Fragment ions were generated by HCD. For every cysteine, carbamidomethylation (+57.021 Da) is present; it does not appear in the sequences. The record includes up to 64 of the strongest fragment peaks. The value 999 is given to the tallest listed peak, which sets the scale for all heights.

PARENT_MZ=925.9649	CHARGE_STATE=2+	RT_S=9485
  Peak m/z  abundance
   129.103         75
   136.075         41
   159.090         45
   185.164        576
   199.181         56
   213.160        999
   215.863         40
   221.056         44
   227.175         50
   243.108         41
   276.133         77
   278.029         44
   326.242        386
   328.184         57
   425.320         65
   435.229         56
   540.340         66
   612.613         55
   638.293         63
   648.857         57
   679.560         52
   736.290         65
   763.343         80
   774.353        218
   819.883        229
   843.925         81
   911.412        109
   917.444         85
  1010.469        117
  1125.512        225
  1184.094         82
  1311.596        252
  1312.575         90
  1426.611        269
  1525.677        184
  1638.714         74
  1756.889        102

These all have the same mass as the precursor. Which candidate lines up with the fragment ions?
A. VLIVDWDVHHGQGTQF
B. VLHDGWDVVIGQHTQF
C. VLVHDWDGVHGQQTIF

A

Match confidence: 99%
Explained peaks: [(213.160, "b2"), (185.164, "a2"), (326.242, "b3"), (1426.611, "y12"), (1311.596, "y11"), (819.883, "y14²⁺"), (1125.512, "y10"), (774.353, "y7"), (1525.677, "y13"), (1010.469, "y9"), (911.412, "y8"), (917.444, "parent-NH3²⁺"), (763.343, "y13²⁺"), (276.133, "y2-H2O"), (540.340, "b5"), (328.184, "internal IVD"), (199.181, "internal LI-CO"), (227.175, "internal LI"), (159.090, "W immonium"), (243.108, "internal GQG")]